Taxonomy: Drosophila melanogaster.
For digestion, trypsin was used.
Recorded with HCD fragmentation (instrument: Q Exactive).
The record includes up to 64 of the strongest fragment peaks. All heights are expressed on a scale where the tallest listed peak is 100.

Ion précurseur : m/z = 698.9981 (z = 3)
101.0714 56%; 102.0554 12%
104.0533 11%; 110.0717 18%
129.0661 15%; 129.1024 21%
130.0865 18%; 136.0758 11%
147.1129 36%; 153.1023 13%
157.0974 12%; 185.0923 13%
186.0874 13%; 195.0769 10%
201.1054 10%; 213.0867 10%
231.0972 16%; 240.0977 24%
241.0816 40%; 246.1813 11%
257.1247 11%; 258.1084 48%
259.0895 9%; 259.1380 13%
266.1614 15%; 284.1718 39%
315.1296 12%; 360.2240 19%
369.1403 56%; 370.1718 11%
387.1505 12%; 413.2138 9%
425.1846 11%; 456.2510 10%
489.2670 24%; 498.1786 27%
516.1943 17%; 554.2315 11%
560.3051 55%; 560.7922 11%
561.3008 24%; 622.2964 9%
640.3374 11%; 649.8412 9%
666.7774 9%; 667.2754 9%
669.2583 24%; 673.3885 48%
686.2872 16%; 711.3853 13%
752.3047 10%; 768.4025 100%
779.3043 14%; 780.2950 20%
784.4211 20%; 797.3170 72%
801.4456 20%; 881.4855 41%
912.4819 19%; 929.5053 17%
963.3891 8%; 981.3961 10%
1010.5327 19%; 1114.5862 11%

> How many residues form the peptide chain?
It has 19 residues.

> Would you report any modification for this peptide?
No modification to report.

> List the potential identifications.
SNNHTDQPSGQQQLAENVK
Confidence in the match: confident, 99%

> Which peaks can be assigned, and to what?
b7 = 797.3170; imm(Q) = 101.0714; y5 = 560.3051; y6 = 673.3885; y1 = 147.1129; b6 = 669.2583; y4 = 489.2670; y1-H2O = 129.1024; y7 = 801.4456; b7-NH3 = 780.2950; y7-NH3 = 784.4211; y3 = 360.2240; y8-NH3 = 912.4819; y1-NH3 = 130.0865; imm(H) = 110.0717; y8 = 929.5053; b7-H2O = 779.3043; int. AEN = 315.1296; imm(E) = 102.0554; b5 = 554.2315; y10 = 1114.5862; y2 = 246.1813; int. QPSG = 370.1718; b9 = 981.3961; y8-H2O^2 = 456.2510; y12^2 = 649.8412; b9-H2O = 963.3891

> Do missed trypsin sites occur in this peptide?
It has none.

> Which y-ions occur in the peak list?
y1, y2, y3, y4, y5, y6, y7, y8, y10 and y12.

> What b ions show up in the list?
b5, b6, b7 and b9.